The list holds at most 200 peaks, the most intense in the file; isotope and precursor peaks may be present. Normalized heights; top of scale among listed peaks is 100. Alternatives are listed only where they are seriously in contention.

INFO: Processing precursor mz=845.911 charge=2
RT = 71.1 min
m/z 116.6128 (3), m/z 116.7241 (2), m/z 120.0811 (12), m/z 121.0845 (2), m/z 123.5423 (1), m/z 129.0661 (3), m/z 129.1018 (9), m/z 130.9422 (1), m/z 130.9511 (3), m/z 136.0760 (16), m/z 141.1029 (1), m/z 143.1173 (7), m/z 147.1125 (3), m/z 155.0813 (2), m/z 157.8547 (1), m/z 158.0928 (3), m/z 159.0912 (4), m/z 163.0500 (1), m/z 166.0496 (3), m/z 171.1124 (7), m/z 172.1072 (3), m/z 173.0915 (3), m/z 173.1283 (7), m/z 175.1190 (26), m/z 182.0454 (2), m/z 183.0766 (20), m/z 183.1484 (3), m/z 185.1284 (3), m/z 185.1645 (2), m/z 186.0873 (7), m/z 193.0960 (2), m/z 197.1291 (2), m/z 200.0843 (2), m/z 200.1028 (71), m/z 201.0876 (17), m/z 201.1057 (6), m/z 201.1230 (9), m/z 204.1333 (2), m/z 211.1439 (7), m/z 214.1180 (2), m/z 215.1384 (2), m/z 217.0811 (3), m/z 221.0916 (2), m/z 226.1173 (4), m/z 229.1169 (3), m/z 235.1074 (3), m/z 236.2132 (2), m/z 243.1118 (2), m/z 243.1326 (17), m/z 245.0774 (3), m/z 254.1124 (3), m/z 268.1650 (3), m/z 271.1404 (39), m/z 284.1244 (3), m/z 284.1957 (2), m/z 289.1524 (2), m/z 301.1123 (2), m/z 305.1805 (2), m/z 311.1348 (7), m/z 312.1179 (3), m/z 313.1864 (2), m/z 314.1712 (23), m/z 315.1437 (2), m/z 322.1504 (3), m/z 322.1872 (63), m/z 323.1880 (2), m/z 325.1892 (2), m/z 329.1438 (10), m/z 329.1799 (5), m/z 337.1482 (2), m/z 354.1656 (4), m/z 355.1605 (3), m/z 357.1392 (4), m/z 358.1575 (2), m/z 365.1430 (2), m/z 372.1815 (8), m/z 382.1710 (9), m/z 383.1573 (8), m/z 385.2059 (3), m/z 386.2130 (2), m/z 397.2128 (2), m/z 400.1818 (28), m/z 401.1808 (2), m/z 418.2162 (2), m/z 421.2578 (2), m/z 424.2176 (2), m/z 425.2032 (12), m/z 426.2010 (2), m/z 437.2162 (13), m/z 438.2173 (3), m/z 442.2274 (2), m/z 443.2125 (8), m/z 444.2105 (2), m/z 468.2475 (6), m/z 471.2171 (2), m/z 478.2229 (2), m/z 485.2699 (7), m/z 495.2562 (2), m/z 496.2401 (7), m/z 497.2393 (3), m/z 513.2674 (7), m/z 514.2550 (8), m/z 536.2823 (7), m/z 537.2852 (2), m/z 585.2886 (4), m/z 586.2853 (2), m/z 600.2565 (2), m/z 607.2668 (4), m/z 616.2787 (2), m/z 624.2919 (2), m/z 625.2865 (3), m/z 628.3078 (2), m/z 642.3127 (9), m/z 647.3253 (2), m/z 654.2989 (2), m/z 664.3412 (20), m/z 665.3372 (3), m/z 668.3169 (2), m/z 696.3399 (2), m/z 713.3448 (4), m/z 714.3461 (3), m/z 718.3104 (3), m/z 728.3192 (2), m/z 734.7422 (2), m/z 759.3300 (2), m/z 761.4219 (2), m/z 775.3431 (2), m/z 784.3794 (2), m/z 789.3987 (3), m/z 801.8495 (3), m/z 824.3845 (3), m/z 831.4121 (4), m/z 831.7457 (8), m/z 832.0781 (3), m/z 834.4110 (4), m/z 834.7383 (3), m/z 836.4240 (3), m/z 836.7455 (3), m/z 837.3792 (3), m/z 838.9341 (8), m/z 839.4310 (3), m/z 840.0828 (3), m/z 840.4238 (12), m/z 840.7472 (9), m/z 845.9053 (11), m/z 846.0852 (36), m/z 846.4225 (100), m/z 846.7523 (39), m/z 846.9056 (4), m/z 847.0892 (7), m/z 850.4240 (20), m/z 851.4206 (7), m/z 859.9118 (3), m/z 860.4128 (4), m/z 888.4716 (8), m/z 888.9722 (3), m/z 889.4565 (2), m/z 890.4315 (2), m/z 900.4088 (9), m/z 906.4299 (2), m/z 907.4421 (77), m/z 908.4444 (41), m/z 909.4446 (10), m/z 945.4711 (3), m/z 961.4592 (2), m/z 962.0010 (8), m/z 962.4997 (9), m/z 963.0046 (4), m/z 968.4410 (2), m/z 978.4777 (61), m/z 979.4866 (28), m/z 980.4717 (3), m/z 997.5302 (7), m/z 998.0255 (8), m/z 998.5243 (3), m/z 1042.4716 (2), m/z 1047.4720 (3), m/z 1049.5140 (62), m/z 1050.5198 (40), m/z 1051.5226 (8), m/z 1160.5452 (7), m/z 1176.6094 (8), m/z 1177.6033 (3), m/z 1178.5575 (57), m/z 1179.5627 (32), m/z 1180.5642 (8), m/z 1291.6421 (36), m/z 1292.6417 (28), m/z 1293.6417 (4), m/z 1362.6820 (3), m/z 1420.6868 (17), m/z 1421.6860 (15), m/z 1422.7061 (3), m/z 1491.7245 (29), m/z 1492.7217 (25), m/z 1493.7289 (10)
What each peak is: 907.4421 is y7 | 200.1028 is b2 | 322.1872 is y2 | 1049.5140 is y9 | 978.4777 is y8 | 1178.5575 is y10 | 908.4444 is y7 M+1 | 1050.5198 is y9 M+1 | 271.1404 is b3 | 1291.6421 is y11 | 1179.5627 is y10 M+1 | 1491.7245 is y13 | 400.1818 is b4 | 979.4866 is y8 M+1 | 1292.6417 is y11 M+1 | 175.1190 is y1 | 1492.7217 is y13 M+1 | 314.1712 is int AEL | 850.4240 is y6 | 183.0766 is b2-NH3 | 664.3412 is y5 | 1420.6868 is y12 | 201.0876 is int AE | 243.1326 is int EL | 1421.6860 is y12 M+1 | 437.2162 is y3 | 120.0811 is Imm-F | 329.1438 is int QAE | 909.4446 is y7 M+2 | 1493.7289 is y13 M+2 | 382.1710 is b4-H2O | 642.3127 is b6 | 443.2125 is int AELE | 1180.5642 is y10 M+2 | 383.1573 is b4-NH3 | 1051.5226 is y9 M+2 | 513.2674 is b5 | 496.2401 is b5-NH3 | 1160.5452 is y10-H2O | 851.4206 is y6 M+1 | 485.2699 is a5 | 311.1348 is int QAE-H2O | 536.2823 is y4 | 201.1057 is b2 M+1 | 1293.6417 is y11 M+2 | 159.0912 is Imm-W | 713.3448 is b7 | 625.2865 is b6-NH3 | 824.3845 is b9-NH3 | 158.0928 is y1-NH3 | 172.1072 is a2 | 714.3461 is b7 M+1 | 497.2393 is b5-NH3 M+1 | 385.2059 is int LEAA | 438.2173 is y3 M+1 | 129.0661 is int AG | 173.0915 is int AE-CO | 254.1124 is b3-NH3 | 215.1384 is int EL-CO | 961.4592 is y8-NH3 | 784.3794 is b8 | 442.2274 is int QAEL | 495.2562 is b5-H2O | 323.1880 is y2 M+1 | 121.0845 is Imm-F M+1 | 315.1437 is int WQ | 386.2130 is int LEAA M+1 | 537.2852 is y4 M+1
Interpretation: AQAELEAAGWQVDFR
Match probability: 99%
Also possible: nothing close
PTMs: none; Theoretical neutral mass: 1689.8111 Da; Matched intensity: 64%; Cleavages seen: 13 of 14; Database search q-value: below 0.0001; Protein match: Arsenate reductase related protein (Pden_4041, A1B9B3); Position in protein: 13-27; Measured neutral mass: 1689.807 Da

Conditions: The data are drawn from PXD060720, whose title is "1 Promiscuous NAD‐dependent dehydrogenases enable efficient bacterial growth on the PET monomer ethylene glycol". Organism of origin: Paracoccus denitrificans SD1. The sample: material: cells. Digestion protease: trypsin. Acquired on Orbitrap Exploris 480 with HCD.